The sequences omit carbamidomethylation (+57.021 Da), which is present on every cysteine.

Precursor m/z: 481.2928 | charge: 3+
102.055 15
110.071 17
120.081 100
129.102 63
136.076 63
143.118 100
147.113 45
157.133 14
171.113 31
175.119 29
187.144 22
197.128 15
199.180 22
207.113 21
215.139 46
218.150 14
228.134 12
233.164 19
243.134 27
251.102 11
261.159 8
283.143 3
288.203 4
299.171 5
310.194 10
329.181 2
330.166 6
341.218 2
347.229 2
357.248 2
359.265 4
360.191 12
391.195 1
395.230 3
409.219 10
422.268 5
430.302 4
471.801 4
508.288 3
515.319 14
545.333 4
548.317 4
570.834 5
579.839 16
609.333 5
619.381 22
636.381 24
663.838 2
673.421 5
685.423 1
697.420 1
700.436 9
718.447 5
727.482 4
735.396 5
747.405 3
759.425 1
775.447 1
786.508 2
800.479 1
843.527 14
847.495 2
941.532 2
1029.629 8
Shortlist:
  AVLESVGIKDVLAK - confident
Mass error: +1.0 ppm | Share of listed intensity explained: 41% | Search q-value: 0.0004
Assignments: 147.113 [y1], 218.150 [y2], 430.302 [y4], 545.333 [y5], 673.421 [y6], 786.508 [y7], 843.527 [y8], 422.268 [y8^2], 471.801 [y9^2], 1029.629 [y10], 515.319 [y10^2], 579.839 [y11^2], 636.381 [y12^2], 171.113 [b2], 129.102 [y1-H2O], 570.834 [y11-H2O^2], 395.230 [b4-H2O], 143.118 [a2], 330.166 [internal LES], 102.055 [immonium E]

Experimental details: enzyme=trypsin. These spectra were measured on Q Exactive HF.